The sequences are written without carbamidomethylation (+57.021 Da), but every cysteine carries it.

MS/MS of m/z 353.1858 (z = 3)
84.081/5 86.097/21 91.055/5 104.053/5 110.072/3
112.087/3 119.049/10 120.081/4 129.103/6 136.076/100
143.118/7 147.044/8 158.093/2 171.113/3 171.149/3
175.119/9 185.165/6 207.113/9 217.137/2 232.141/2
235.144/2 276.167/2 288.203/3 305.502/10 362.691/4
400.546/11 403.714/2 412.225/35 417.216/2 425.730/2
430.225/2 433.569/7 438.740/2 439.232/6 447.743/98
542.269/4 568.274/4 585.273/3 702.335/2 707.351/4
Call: YAVREYTR (0.99)
Formula: C47H72N14O14
Error: +0.3 ppm
Bonds covered: 7 of 7
Source protein: Small ribosomal subunit protein uS14B (rpsZ, P66411)
Organism: Staphylococcus aureus
Order not shown by the fragments: none
What each peak is:
ion	m/z
immonium R-NH3	112.09
immonium Y	136.08
internal-AV-CO	143.12
y1-NH3	158.09
internal-AV	171.11
y1	175.12
a2	207.11
y2	276.17
y5++	362.69
y6-NH3++	403.71
y6++	412.23
y7-H2O++	438.74
y3	439.23
y7++	447.74
y4	568.27
y5-NH3	707.35

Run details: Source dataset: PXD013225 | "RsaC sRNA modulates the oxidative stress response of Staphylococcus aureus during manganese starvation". Source organism: Staphylococcus aureus. The sample: material: cytoplasmic proteins; method: label-free nanoLC-MS/MS. Digestion of the proteins employed trypsin.